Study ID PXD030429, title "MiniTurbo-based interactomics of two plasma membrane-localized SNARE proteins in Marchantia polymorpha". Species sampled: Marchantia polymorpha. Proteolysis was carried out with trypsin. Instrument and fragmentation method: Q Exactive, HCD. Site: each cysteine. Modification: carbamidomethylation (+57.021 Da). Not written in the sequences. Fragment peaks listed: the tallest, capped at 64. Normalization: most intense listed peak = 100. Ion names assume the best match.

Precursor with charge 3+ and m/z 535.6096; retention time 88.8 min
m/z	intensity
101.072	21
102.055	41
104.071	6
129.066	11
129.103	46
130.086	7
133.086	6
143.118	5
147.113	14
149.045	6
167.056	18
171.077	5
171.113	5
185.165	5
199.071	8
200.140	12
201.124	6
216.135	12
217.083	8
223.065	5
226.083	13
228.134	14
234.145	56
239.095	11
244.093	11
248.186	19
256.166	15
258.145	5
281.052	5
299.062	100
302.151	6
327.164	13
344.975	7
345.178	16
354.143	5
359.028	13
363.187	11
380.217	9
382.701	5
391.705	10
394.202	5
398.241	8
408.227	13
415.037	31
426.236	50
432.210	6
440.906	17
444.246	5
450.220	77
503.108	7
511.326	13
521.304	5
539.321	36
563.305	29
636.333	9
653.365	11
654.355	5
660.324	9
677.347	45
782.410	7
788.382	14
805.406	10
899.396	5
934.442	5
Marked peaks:
mz,ion
101.072,imm(Q)
102.055,a1
129.103,y1-H2O
130.086,y1-NH3
147.113,y1
199.071,b2-H2O
200.140,internal-IN-CO
201.124,internal-IS
216.135,y2-H2O
217.083,b2
226.083,internal-NE-H2O
228.134,internal-IN
234.145,y2
244.093,internal-NE
327.164,b3-H2O
345.178,b3
363.187,y3
391.705,b7-H2O²⁺
394.202,y7-H2O²⁺
426.236,b4-H2O
432.210,y4-H2O
444.246,b4
450.220,y4
539.321,b5-H2O
563.305,y5
653.365,b6-H2O
660.324,y6-NH3
677.347,y6
782.410,b7-H2O
788.382,y7-NH3
805.406,y7
934.442,y8
Candidate: ESKVINEQNISESK
Chance of being right: 99%
Competing matches: none close
Modified residues: none; Theoretical neutral mass: 1603.8053 Da; Precursor error: +1.0 ppm; Intensity explained: 62%; From protein: ATP synthase subunit beta, chloroplastic (atpB, P06284); Location: 216-229; Taxon: Marchantia polymorpha; Neutral mass: 1603.807 Da